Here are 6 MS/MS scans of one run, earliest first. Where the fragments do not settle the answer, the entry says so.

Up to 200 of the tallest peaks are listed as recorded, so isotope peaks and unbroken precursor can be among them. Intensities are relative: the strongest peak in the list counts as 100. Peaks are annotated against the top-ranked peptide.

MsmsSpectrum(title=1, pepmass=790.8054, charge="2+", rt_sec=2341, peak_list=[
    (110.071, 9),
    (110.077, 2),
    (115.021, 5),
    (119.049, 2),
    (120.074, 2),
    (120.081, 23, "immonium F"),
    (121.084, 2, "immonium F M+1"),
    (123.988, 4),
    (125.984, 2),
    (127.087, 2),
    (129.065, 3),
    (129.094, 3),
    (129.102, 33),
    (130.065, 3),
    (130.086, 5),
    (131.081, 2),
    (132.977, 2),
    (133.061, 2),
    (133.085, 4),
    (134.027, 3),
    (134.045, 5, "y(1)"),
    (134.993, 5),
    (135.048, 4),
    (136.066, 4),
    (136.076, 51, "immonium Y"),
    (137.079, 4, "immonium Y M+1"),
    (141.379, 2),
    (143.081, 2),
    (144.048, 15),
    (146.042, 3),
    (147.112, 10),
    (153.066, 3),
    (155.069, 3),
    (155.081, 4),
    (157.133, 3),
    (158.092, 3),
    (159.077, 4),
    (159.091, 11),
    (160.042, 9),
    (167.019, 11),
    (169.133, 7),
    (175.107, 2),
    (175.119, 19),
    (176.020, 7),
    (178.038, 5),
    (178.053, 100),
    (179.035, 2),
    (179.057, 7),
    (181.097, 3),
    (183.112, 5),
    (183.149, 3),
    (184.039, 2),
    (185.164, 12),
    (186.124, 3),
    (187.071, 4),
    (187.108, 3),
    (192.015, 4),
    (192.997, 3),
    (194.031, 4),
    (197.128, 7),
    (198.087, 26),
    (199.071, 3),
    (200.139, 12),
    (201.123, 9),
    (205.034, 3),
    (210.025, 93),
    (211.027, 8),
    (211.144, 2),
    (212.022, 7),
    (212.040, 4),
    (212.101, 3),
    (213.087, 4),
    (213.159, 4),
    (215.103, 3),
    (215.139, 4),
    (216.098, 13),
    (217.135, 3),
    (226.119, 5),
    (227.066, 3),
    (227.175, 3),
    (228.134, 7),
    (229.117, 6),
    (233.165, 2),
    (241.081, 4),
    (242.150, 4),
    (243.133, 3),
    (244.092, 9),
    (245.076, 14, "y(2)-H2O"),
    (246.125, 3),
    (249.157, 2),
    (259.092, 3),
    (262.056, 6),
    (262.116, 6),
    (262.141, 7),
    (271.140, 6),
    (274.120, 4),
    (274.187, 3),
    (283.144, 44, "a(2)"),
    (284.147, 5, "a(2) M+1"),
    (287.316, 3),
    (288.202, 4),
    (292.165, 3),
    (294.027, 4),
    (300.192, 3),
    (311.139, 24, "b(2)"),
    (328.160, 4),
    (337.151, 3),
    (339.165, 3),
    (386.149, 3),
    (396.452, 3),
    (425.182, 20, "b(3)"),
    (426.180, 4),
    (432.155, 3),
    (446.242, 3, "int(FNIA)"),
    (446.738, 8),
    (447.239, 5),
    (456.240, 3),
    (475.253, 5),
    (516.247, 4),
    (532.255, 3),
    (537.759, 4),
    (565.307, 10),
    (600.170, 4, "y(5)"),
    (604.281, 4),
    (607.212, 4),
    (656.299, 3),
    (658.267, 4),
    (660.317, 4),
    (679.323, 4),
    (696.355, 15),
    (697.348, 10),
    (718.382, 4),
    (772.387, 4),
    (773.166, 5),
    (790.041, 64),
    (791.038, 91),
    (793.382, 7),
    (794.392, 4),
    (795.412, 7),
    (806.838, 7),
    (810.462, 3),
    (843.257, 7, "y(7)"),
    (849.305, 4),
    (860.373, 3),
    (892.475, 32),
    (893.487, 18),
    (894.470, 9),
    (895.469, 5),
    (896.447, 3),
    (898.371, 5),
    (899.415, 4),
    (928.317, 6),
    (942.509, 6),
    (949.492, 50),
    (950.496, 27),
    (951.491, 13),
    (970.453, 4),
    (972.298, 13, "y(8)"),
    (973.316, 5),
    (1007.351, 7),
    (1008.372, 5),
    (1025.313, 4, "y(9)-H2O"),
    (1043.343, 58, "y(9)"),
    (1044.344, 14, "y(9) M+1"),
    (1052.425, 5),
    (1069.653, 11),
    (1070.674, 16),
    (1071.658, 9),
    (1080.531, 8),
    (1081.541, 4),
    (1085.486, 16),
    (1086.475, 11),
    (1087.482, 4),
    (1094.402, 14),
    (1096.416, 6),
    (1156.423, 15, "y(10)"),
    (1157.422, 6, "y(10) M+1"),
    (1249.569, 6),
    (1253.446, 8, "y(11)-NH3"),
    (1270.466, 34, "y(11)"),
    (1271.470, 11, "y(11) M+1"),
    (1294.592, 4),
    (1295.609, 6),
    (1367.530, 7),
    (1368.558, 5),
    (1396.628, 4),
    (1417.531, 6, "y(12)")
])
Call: YFNIAENEGEEED, carrying a sodium ion in place of a proton (+21.982 Da) at an undetermined site [probable, 90%]
Precursor neutral mass: 1579.596 Da

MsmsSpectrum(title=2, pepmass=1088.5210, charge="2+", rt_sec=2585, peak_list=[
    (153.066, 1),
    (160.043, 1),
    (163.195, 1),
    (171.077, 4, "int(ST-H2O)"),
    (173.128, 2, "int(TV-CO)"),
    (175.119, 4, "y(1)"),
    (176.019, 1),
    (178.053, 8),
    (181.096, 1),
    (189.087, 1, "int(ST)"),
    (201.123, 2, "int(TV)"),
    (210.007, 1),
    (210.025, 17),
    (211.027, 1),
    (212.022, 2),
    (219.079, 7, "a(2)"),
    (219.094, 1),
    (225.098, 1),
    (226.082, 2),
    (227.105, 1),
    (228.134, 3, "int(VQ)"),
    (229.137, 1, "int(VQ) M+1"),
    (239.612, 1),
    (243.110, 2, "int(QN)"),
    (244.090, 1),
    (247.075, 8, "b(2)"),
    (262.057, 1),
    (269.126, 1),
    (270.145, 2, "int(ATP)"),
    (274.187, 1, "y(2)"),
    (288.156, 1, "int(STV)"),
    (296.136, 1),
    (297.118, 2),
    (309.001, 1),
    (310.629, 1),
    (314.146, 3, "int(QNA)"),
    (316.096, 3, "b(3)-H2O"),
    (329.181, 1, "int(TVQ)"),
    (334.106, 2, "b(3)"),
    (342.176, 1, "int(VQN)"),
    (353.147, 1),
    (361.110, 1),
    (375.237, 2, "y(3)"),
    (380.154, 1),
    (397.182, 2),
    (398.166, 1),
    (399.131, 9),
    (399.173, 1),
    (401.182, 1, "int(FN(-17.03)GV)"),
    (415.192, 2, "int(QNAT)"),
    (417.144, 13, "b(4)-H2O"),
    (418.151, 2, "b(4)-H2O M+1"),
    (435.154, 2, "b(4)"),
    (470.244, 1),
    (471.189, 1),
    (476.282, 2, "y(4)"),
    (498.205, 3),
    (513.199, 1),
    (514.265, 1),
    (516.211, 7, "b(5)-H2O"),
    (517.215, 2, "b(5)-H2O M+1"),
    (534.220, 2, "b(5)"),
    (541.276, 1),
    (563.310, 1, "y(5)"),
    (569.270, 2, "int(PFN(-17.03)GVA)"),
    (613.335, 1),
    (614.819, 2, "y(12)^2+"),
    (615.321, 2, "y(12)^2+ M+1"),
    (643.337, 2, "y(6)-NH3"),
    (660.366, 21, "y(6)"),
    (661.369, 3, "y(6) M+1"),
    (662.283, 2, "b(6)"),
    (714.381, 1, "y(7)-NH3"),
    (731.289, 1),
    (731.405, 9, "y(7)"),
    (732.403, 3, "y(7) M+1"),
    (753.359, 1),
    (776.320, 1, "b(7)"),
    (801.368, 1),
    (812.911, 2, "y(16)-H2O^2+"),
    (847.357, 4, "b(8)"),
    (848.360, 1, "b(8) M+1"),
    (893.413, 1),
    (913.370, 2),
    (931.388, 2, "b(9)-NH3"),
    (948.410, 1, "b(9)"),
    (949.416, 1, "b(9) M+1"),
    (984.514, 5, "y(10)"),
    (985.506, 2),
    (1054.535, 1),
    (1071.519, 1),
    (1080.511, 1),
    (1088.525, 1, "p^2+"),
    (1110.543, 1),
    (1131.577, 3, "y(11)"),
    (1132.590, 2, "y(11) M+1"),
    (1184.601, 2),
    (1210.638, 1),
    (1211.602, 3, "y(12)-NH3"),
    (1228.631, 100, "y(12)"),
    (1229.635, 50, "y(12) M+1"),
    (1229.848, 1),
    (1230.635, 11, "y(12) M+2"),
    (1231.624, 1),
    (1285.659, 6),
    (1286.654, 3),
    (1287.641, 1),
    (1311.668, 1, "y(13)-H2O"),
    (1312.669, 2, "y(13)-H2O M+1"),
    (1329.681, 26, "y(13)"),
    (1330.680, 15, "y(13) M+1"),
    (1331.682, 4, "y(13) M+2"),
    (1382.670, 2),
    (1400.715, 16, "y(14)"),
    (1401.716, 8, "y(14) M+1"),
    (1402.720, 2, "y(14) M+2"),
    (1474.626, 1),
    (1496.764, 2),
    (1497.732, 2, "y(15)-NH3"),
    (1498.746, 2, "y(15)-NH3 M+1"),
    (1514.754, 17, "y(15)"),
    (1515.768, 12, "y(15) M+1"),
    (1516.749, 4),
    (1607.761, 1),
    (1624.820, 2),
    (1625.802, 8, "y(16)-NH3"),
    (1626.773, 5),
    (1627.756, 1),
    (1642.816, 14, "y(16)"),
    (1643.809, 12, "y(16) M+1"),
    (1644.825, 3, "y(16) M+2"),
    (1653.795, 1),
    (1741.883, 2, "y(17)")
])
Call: DMSTVQNATPFN(-17.03)GVAPSTTVR [favoured, 70%] / something unlisted [outside chance, 30%]
Precursor neutral mass: 2175.027 Da

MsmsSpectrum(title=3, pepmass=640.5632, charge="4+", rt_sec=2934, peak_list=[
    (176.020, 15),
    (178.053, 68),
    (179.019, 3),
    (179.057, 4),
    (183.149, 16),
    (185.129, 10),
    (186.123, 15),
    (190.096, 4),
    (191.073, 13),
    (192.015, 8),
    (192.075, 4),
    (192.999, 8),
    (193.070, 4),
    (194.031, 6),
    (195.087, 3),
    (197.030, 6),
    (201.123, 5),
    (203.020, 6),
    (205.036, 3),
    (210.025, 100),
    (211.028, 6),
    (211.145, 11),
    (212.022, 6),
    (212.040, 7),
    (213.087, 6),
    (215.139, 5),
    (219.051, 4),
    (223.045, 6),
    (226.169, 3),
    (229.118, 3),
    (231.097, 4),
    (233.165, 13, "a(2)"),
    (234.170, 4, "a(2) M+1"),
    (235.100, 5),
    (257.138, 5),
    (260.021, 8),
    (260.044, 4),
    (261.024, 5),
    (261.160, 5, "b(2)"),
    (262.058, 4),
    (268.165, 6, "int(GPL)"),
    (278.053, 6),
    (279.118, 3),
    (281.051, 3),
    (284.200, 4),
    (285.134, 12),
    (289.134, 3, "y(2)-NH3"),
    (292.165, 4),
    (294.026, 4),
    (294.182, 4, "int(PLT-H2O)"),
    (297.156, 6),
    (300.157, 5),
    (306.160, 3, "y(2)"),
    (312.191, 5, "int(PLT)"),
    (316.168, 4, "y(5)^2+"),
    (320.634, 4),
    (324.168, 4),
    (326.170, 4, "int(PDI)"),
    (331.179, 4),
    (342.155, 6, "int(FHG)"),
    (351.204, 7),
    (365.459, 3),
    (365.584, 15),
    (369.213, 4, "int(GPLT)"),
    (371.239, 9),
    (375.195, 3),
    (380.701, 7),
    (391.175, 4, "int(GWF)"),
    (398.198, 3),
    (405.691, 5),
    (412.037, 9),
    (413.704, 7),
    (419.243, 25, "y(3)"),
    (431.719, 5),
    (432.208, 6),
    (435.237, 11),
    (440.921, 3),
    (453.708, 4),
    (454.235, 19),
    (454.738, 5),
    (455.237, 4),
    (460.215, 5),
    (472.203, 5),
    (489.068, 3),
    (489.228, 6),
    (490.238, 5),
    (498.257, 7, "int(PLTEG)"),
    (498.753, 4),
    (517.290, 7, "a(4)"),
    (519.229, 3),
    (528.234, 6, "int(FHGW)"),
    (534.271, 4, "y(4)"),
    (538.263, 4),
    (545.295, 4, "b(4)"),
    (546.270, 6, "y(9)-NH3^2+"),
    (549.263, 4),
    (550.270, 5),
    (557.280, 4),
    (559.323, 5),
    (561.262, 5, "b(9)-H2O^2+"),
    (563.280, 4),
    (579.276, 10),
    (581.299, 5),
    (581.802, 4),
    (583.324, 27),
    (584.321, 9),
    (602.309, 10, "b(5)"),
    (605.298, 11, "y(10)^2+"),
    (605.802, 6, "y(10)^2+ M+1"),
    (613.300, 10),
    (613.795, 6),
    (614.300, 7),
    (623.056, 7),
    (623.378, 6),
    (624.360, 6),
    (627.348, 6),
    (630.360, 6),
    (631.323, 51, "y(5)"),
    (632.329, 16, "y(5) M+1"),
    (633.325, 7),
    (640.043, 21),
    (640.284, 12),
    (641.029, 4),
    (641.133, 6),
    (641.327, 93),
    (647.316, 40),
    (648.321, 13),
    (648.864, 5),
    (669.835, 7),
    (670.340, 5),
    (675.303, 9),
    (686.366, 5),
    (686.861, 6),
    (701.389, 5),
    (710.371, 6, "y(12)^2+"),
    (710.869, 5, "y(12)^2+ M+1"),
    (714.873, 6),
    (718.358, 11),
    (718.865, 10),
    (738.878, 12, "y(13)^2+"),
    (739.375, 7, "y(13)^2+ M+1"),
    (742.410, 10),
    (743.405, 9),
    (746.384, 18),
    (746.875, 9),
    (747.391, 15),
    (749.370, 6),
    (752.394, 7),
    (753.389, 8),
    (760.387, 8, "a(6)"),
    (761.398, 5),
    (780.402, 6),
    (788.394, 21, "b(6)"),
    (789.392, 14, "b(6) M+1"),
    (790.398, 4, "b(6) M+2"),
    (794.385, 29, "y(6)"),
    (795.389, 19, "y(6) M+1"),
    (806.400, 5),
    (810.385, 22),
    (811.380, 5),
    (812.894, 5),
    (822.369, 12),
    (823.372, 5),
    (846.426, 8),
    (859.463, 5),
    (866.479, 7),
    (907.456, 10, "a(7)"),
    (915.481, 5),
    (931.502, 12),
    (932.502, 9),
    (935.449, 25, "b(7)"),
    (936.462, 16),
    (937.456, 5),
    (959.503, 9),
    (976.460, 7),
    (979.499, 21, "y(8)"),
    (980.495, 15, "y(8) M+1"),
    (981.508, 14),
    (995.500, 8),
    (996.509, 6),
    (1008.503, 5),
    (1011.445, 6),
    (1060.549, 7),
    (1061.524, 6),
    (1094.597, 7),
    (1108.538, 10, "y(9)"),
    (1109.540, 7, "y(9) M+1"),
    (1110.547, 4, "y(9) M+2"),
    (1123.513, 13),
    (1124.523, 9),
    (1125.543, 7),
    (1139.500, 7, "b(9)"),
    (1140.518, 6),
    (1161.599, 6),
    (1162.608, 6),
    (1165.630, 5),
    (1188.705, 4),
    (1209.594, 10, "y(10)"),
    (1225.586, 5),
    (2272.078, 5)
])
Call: IFFHGWFM(+15.99)GPLTEGKYPDIMR picked at isotope +1 [probable, 90%] / IFFHGWFMGP(+15.99)LTEGKYPDIMR picked at isotope +1 [outside chance, 5%]
Share of listed intensity explained: 25%
Precursor neutral mass: 2558.224 Da (M+1 peak)

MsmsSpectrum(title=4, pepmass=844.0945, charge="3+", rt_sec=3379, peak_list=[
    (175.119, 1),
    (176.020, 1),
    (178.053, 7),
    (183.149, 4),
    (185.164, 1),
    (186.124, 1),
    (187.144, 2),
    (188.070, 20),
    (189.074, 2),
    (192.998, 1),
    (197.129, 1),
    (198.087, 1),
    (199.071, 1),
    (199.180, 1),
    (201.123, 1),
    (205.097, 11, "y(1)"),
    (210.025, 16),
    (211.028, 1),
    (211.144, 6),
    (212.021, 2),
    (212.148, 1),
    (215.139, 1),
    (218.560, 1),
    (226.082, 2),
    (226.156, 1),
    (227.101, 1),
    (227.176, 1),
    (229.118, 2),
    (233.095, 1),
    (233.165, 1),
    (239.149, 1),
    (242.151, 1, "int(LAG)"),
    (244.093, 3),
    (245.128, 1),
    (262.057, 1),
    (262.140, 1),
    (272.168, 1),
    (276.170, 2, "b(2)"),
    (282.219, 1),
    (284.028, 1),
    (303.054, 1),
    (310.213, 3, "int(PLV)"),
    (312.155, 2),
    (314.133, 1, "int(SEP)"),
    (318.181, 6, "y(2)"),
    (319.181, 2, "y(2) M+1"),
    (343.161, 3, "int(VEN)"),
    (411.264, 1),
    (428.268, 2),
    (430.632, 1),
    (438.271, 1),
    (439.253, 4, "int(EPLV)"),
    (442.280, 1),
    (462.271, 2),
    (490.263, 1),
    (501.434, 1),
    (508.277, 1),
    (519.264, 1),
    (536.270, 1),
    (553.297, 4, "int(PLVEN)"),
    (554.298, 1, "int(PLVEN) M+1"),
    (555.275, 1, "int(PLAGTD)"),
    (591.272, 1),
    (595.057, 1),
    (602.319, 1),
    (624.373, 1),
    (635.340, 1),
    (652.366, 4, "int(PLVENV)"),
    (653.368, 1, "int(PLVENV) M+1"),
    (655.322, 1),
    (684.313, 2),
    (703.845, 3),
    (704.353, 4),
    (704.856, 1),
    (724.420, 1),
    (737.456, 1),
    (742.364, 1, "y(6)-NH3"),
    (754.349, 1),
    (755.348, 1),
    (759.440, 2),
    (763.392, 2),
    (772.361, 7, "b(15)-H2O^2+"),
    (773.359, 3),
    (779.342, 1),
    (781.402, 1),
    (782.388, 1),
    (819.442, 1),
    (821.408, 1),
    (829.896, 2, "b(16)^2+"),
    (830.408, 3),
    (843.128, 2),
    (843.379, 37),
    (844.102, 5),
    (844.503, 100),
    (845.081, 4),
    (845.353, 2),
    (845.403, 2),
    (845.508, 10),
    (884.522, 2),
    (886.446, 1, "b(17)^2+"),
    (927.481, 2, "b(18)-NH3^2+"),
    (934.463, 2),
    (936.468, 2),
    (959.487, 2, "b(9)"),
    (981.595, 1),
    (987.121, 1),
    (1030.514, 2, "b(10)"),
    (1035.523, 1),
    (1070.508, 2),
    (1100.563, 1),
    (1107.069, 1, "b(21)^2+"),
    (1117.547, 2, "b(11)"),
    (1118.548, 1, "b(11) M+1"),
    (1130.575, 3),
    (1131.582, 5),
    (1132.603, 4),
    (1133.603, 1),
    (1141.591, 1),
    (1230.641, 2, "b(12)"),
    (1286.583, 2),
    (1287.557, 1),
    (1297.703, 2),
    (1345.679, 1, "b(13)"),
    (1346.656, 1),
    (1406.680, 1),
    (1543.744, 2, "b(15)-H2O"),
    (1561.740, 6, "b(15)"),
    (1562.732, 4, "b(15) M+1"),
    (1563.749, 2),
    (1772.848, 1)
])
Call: FKPLAGTDEASLDSEPLVENVLW [secure, 99%]
Error: -0.9 ppm
Share of listed intensity explained: 19%
Precursor neutral mass: 2529.262 Da

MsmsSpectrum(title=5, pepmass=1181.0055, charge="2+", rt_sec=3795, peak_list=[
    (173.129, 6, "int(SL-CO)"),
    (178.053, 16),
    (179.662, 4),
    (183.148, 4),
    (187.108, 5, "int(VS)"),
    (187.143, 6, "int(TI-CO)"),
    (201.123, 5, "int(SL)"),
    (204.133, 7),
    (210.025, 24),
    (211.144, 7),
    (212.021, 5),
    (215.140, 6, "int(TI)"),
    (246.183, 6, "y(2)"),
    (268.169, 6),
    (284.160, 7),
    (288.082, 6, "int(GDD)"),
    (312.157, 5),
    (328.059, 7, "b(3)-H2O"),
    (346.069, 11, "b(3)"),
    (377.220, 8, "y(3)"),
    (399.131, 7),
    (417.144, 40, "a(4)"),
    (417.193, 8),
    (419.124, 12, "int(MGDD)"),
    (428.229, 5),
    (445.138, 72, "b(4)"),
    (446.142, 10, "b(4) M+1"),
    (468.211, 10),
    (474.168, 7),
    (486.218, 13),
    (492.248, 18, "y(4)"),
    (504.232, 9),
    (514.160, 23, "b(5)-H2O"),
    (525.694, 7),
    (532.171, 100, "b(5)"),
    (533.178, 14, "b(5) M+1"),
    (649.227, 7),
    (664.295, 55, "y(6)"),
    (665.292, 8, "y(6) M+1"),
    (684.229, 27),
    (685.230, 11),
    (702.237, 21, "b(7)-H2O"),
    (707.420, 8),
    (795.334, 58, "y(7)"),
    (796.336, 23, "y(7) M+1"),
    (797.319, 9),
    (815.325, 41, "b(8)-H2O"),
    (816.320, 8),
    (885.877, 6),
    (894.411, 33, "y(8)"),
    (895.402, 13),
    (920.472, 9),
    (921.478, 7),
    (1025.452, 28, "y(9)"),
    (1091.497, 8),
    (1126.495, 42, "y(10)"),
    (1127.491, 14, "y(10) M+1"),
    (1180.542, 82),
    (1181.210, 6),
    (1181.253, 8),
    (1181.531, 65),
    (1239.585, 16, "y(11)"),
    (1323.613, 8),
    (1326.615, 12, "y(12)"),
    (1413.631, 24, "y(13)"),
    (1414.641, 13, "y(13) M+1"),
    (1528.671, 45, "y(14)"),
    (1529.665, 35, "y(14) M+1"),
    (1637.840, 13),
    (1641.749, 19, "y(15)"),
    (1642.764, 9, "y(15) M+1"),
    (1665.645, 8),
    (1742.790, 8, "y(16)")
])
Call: C(+39.99)SDVSSTIDSSLTMVMGDDMVK [favoured, 70%] / something unlisted [outside chance, 30%]
Precursor neutral mass: 2359.996 Da

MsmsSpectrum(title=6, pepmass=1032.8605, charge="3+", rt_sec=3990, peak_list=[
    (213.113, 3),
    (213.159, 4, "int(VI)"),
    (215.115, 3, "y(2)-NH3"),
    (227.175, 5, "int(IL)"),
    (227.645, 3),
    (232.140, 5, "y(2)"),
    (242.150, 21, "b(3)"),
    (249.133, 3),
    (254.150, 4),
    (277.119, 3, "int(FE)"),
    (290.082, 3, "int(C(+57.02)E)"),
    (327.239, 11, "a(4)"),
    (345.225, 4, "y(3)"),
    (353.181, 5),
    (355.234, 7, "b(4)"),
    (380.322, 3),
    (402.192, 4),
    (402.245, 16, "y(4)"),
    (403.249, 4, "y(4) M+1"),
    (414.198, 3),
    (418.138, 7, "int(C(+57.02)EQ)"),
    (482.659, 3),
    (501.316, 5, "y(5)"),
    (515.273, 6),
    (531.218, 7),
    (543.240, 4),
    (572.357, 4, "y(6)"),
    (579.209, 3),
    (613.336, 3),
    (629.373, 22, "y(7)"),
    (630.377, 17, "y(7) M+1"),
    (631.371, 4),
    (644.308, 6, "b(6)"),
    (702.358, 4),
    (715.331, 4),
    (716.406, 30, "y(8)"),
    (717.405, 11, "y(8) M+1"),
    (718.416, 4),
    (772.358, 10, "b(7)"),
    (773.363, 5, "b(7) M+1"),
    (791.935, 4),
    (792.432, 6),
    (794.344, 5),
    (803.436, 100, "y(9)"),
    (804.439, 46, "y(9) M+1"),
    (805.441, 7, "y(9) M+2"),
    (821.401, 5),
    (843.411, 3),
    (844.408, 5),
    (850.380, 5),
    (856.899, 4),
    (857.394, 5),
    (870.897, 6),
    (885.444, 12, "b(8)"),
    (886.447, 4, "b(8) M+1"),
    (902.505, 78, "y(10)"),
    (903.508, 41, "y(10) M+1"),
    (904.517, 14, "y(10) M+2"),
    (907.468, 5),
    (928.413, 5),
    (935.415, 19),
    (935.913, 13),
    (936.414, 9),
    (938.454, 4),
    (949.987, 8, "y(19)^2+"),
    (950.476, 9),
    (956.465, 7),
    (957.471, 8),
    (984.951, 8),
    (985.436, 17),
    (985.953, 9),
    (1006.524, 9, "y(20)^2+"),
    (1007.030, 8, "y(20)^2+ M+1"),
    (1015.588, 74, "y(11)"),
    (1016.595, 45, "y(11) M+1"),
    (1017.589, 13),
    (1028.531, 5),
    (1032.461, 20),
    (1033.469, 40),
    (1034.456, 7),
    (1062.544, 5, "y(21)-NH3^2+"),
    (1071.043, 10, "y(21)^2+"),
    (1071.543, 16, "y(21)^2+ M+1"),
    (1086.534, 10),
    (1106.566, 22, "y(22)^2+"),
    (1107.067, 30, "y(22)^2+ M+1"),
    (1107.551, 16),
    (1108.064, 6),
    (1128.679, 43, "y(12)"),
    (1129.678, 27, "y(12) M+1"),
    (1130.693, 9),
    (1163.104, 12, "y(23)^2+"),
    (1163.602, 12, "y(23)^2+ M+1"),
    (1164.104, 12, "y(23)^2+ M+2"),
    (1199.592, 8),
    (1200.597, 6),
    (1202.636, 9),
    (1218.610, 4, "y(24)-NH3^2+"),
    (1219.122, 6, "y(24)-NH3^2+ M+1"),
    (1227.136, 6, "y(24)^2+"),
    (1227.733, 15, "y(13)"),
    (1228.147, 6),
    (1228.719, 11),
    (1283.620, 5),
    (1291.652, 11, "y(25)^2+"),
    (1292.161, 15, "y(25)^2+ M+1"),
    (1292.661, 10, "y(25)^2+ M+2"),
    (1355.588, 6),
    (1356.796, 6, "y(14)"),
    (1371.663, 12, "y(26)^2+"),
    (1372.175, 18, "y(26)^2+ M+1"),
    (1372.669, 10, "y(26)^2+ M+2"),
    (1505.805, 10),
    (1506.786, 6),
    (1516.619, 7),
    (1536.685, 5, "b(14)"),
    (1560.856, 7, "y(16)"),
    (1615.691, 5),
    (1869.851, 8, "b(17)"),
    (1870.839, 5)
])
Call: LGALC(+57.02)EQLAELNSDGFEVILVSSGAVGLGR with a sodium ion in place of a proton (+21.982 Da); the site is not settled [probable, 85%] / something unlisted [outside chance, 15%]
Precursor neutral mass: 3095.560 Da

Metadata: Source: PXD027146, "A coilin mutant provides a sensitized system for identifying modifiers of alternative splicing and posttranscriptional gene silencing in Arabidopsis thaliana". The analysed material came from Arabidopsis thaliana. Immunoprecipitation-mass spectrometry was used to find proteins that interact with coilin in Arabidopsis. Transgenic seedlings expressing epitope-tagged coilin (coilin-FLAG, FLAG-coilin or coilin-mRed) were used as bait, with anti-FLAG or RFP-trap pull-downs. Experimental condition: strain: Col-0; material: seedlings; time: 2 weeks old. Protein digestion was performed with trypsin. Acquisition: HCD on Q Exactive.